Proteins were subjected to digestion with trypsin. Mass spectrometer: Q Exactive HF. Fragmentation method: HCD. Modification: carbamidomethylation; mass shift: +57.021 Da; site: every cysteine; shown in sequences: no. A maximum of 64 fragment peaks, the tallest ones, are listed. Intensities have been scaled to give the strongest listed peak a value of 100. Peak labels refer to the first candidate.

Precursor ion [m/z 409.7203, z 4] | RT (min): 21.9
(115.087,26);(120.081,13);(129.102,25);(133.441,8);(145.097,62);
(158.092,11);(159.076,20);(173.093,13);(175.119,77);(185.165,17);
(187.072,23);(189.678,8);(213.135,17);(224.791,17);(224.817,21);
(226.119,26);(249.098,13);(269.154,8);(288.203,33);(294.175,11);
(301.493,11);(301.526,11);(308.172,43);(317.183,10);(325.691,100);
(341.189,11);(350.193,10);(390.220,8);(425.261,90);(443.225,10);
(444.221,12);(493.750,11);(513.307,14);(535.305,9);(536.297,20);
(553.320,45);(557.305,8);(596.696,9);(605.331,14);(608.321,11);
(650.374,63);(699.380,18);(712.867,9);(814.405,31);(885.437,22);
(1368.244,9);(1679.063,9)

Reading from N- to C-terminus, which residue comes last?
That is arginine (R).

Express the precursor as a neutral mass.
The expression (m/z − 1.00728) × 4 evaluates to 1634.852 Da.

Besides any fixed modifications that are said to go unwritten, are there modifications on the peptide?
The answer is no.

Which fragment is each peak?
mz,ion
175.119,y_1
288.203,y_2
425.261,y_3
213.135,y_3^2+
553.320,y_4
650.374,y_5
325.691,y_5^2+
173.093,b_2
444.221,b_4
557.305,b_5
493.750,b_9^2+
158.092,y_1-NH3
536.297,y_4-NH3
145.097,a_2
159.076,int(AD-CO)
187.072,int(AD)
226.119,int(PQ)

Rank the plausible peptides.
TADRLKDADPQHLR (0.99)

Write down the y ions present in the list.
y1, y2, y3, y4 and y5.

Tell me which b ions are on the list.
b2, b4, b5 and b9.

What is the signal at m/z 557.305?
Assignment for m/z 557.305: b_5, i.e. the first 5 residues (TADRL), charge 1+.

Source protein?
Phosphoenolpyruvate carboxylase (ppc, A0ABY6I6E5), residues 107 to 120.